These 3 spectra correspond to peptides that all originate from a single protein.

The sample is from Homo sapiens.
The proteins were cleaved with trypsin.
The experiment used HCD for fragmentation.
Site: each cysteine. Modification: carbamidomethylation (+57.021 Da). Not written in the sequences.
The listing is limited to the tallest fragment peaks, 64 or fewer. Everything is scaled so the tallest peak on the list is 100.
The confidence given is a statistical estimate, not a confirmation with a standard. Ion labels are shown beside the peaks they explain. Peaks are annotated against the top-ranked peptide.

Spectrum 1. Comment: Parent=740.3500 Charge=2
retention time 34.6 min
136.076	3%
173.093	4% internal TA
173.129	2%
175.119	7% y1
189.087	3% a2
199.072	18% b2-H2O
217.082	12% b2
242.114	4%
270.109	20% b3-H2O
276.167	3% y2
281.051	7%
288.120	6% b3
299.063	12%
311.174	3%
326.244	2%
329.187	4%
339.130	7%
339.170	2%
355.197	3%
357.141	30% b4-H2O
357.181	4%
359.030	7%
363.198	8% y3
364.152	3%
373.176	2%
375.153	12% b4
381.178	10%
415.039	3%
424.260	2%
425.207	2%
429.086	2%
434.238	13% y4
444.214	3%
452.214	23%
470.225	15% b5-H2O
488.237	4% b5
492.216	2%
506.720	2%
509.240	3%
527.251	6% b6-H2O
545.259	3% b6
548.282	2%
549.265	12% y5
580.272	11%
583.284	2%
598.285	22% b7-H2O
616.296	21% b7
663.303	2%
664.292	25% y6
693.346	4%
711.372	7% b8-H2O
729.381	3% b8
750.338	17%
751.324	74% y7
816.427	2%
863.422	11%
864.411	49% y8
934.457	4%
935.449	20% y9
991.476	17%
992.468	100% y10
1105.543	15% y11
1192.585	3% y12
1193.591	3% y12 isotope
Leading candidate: DTASLGAISDN[+0.9840]ASTR
Certainty: confident, 99%

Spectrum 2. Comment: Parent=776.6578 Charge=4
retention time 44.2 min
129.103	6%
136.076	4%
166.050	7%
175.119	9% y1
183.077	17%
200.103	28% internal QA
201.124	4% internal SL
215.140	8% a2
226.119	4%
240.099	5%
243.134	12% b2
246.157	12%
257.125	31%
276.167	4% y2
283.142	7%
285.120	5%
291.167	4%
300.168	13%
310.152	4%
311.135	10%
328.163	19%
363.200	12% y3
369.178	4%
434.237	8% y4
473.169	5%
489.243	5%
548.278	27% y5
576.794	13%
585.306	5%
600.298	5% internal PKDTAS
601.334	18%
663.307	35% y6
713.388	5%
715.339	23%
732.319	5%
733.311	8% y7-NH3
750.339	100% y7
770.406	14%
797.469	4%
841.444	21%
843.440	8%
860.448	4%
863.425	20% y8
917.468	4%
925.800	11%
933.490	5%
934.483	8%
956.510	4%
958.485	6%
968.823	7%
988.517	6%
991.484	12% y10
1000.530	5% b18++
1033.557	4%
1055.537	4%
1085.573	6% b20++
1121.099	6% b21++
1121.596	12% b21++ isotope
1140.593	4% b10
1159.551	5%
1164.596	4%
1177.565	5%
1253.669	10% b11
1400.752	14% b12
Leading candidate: LEVQADVQKEIFPKDTASLGAISDNASTR
Certainty: confident, 99%

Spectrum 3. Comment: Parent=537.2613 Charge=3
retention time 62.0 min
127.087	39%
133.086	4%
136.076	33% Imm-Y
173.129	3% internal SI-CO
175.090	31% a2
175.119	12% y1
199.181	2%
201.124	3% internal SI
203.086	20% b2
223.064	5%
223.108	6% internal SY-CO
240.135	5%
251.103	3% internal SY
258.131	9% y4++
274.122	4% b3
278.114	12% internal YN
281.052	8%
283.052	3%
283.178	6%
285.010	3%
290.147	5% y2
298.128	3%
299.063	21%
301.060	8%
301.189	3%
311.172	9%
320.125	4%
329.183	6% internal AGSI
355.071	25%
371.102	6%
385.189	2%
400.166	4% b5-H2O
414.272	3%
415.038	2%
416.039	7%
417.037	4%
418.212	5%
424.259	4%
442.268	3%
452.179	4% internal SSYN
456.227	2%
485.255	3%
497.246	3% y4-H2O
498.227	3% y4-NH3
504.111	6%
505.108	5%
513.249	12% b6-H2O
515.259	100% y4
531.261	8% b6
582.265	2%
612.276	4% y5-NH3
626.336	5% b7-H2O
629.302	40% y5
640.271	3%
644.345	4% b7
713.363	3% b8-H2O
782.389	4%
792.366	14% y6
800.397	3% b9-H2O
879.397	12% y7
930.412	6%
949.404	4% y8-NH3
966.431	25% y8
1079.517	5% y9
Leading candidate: AMAGSIISSYNPQDR
Certainty: confident, 99%

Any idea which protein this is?
E3 ubiquitin-protein ligase RNF19B (RNF19B, Q6ZMZ0).

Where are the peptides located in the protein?
LEVQADVQKEIFPKDTASLGAISDNASTR (539-567), DTASLGAISDNASTR (553-567), AMAGSIISSYNPQDR (568-582).

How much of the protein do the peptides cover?
A total of 44 of 732 residues (6%).